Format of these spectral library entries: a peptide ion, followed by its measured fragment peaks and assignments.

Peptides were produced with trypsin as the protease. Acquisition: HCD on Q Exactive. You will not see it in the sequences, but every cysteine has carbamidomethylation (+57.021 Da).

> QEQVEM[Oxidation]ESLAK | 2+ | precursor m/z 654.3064
92.0161 16
96.9535 12
101.0706 74 a1
102.0549 13 immonium E
127.0859 16
129.0652 13
129.1016 38 y1-H2O
130.0856 28 y1-NH3
147.1120 53 y1
160.0416 34
178.0521 77
183.1118 21
195.0750 20
200.1379 13 y2-H2O
210.0240 100
212.0200 21
212.1019 21
213.0854 26
218.1485 49 y2
226.1533 12
230.1120 32 a2
240.0959 34 b2-H2O
241.0801 42 b2-NH3
246.0781 31
258.1068 35 b2
331.2307 18 y3
341.2160 26
368.1544 18 b3-H2O
369.1380 76 b3-NH3
386.1643 14 b3
418.2629 24 y4
547.3054 13 y5
613.3020 42
630.3386 13 y6-CH4SO
645.3010 19 parent-H2O^2
694.3378 17 y6
759.3830 27 y7-CH4SO
823.3804 34 y7
858.4528 18 y8-CH4SO
922.4526 17 y8
Match confidence: firm, 99%

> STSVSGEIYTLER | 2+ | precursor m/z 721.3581
101.0706 12
116.0701 19
129.1017 15
136.0748 21 immonium Y
141.0651 12
143.0808 11
158.0913 48 y1-NH3
159.1115 29 int. SV-CO
161.0910 22 a2
171.0752 30 b2-H2O
171.1119 10
175.1177 33 y1
186.0862 34
187.1061 19 int. SV
187.1430 11
189.0853 22 b2
233.1125 12
240.0962 47
257.1233 10
258.1067 83 b3-H2O
269.1223 9
274.1021 9 int. SGE
276.1174 13 b3
329.1805 9
357.1729 11 b4-H2O
518.2889 12 y4
635.7974 11
681.3509 32 y5
780.3466 39
794.4333 26 y6
908.4402 17
923.4725 12 y7
980.4967 44 y8
1067.5278 100 y9
1071.4994 17
1166.5969 17 y10
1199.5635 13
1253.6260 24 y11
1270.5961 27
1383.6696 19
Match confidence: firm, 99%

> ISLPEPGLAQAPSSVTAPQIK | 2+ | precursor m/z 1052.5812
155.0802 11 int. PG
199.1062 15 int. PE-CO
201.1221 12 b2
226.1175 24 int. PQ
227.1010 52 int. PE
240.1692 9
260.1947 10 y2
268.1640 30 int. PGL
296.1943 20 b3-H2O
311.2057 11
339.1997 38 int. PQI
340.1870 9 int. LPE
356.2277 7
409.2071 9
427.2157 6 int. SLPE
450.2238 8
466.2653 7
467.2576 21 int. PGLAQ
468.2674 7
485.3055 100 y4
494.2557 11 int. PEPGL
510.3024 6
538.2950 35 int. PGLAQA
556.3439 17 y5
565.2932 14 int. PEPGLA
657.3881 24 y6
693.3564 8
764.3885 13
782.9327 65 y16^2
895.9826 9 y18^2
1027.5710 95 y10
1080.5627 12
1098.6071 38 y11
1209.6411 12 y12-NH3
1226.6649 19 y12
1297.7012 27 y13
1306.6721 7
1564.8613 34 y16
1790.9568 8 y18
1791.9856 9
Match confidence: firm, 99%

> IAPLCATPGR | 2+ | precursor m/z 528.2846
84.0444 9
84.0807 8
85.0107 6
86.0964 100 immonium L/I
92.0162 9
101.0708 7
102.0547 10
102.0911 24
120.0801 11
129.1016 19
133.0423 6 immonium C(cam)
136.0748 27
143.1168 15
147.1118 12
157.1325 26 a2
173.1273 11
175.1178 14 y1
178.0522 9
183.1481 45 int. PL-CO
185.1277 13 b2
210.0243 8
211.1426 21 int. PL
235.1423 16
244.1640 7
246.1800 7
256.2001 6
284.1589 21
329.1919 9 y3
337.1861 6
341.2158 25
371.1726 6 int. PLC
430.2402 8 y4
436.2237 23 y8^2
501.2758 18 y5
566.3256 6
653.3593 15
661.3037 44 y6
774.3868 17 y7
805.1973 7
871.4399 15 y8
Match confidence: firm, 99%

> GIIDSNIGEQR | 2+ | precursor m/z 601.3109
84.0443 7 immonium E-H2O
84.0806 5
86.0964 100 immonium L/I
101.0708 7 immonium Q
102.0546 7 immonium E
120.0803 6
129.1016 10
143.1170 60 a2
147.1119 6
170.1162 4
171.1116 29 b2
175.1179 16 y1
178.0520 5
183.1117 5
189.0860 4
197.1271 9
199.1792 8
201.1221 8 int. ID-CO
212.0391 4
215.1375 13
225.1209 5
229.1169 10 int. ID
244.0836 4
303.1750 12 y2
353.1787 4
413.1939 43
425.2091 4
429.1612 4
431.1654 6
489.2394 23 y4
603.3371 5
639.3439 5
659.3691 5
672.3975 4
716.3605 6 y6
802.3995 5
803.3969 25 y7
918.4204 33 y8
956.4210 5
1031.5044 13 y9
Match confidence: firm, 99%